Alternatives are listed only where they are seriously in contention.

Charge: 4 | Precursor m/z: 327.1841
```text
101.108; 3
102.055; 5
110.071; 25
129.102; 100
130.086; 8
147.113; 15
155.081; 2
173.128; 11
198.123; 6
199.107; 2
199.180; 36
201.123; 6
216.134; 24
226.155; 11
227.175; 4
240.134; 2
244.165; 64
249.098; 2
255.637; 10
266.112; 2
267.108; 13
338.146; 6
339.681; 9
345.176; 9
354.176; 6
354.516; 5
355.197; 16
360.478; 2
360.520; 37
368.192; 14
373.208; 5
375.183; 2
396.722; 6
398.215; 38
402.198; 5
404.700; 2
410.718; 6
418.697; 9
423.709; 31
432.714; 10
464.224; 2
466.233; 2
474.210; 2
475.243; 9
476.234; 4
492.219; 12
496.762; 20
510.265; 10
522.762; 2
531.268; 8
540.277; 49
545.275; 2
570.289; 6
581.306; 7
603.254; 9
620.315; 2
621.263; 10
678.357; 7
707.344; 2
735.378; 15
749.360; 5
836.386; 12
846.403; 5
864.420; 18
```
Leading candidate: LLSKEGPAHEPK (99%)
Molecular formula: C58H96N16O18
Theoretical neutral mass: 1304.7089 Da
Precursor error: -1.2 ppm
Share of listed intensity explained: 84%
Cleavages seen: 11 of 11
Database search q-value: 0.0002
Protein: Double-stranded RNA-specific adenosine deaminase (ADAR, P55265)
Species: Homo sapiens
Neutral mass: 1304.707 Da
Order taken from the database: none
Assigned peaks:
147.113	y(1)
244.165	y(2)
373.208	y(3)
510.265	y(4)
255.637	y(4)^2
581.306	y(5)
678.357	y(6)
339.681	y(6)^2
735.378	y(7)
368.192	y(7)^2
864.420	y(8)
432.714	y(8)^2
496.762	y(9)^2
540.277	y(10)^2
360.520	y(10)^3
398.215	y(11)^3
227.175	b(2)
129.102	y(1)-18
130.086	y(1)-17
226.155	y(2)-18
355.197	y(3)-18
846.403	y(8)-18
423.709	y(8)-18^2
531.268	y(10)-18^2
199.180	a(2)
155.081	internal GP
173.128	internal LS-28
198.123	internal SK-18
201.123	internal LS
216.134	internal SK
249.098	internal HE-18
267.108	internal HE
338.146	internal AHE
345.176	internal SKE
402.198	internal SKEG
101.108	imm. K
102.055	imm. E
110.071	imm. H

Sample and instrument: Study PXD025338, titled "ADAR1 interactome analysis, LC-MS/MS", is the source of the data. The sample originates from Homo sapiens. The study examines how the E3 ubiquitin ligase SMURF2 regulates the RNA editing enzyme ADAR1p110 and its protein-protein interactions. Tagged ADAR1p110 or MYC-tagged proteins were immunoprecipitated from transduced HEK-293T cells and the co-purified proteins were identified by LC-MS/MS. The sample: strain: HEK-293T; material: cells. Enzyme: trypsin. Instrument = Q Exactive; fragmentation = HCD.